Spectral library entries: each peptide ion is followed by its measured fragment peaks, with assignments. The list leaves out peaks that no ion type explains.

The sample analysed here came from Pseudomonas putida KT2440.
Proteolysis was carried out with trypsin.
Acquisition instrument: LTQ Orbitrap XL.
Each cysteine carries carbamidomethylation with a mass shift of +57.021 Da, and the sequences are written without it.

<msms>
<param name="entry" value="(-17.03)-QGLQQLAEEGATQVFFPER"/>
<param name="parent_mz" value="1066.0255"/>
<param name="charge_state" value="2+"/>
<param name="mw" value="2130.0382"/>
<moz>175.119 242.148 401.214 410.203 538.261 548.282 651.345 722.380 1023.523 1151.586 1280.617 1480.703 1593.791</moz>
<RelativeIntensity>19 19 100 19 71 55 81 23 6 21 21 37 5</RelativeIntensity>
<annotation>"y(1)" "internal LQ" "y(3)" "b(4)" "b(5)" "y(4)" "b(6)" "b(7)" "y(8)" "y(10)" "y(11)" "y(13)" "y(14)"</annotation>
</msms>
Certainty: 99%

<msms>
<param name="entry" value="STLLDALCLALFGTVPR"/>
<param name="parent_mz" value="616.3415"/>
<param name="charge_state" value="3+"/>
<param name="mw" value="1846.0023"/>
<moz>133.042 161.092 175.119 189.086 255.145 272.172 274.121 284.161 300.156 302.171 329.686 345.160 371.241 472.288 511.299 529.309 583.303 658.364 676.377 789.458 860.499 874.434 973.581</moz>
<RelativeIntensity>7 4 2 7 13 24 2 25 2 4 2 5 4 17 4 100 2 2 89 36 23 7 7</RelativeIntensity>
<annotation>"C(cam) immonium" "a(2)" "y(1)" "b(2)" "y(2)-NH3" "y(2)" "internal LC" "b(3)-H2O" "internal LDA" "b(3)" "y(6)-H2O²⁺" "internal ALC" "y(3)" "y(4)" "y(5)-H2O" "y(5)" "b(6)-H2O" "y(6)-H2O" "y(6)" "y(7)" "y(8)" "b(8)" "y(9)"</annotation>
</msms>
Certainty: 99%

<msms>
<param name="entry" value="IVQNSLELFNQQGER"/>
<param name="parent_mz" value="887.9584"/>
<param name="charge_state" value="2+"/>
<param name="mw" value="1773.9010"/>
<moz>175.120 185.165 243.110 341.221 991.496 1120.543 1233.629 1320.667 1434.706</moz>
<RelativeIntensity>19 22 10 17 75 100 63 19 55</RelativeIntensity>
<annotation>"y(1)" "a(2)" "internal QN" "b(3)" "y(8)" "y(9)" "y(10)" "y(11)" "y(12)"</annotation>
</msms>
Certainty: 99%

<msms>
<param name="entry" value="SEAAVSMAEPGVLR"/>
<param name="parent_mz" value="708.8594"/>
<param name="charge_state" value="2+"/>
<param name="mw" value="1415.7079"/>
<moz>175.119 189.086 217.081 288.119 331.162 341.146 359.155 440.214 458.223 541.346 670.385 741.422 872.463 959.496 1058.566 1129.604</moz>
<RelativeIntensity>7 4 28 52 2 8 46 2 4 44 15 32 20 100 27 5</RelativeIntensity>
<annotation>"y(1)" "a(2)" "b(2)" "b(3)" "a(4)" "b(4)-H2O" "b(4)" "b(5)-H2O" "b(5)" "y(5)" "y(6)" "y(7)" "y(8)" "y(9)" "y(10)" "y(11)"</annotation>
</msms>
Certainty: 99%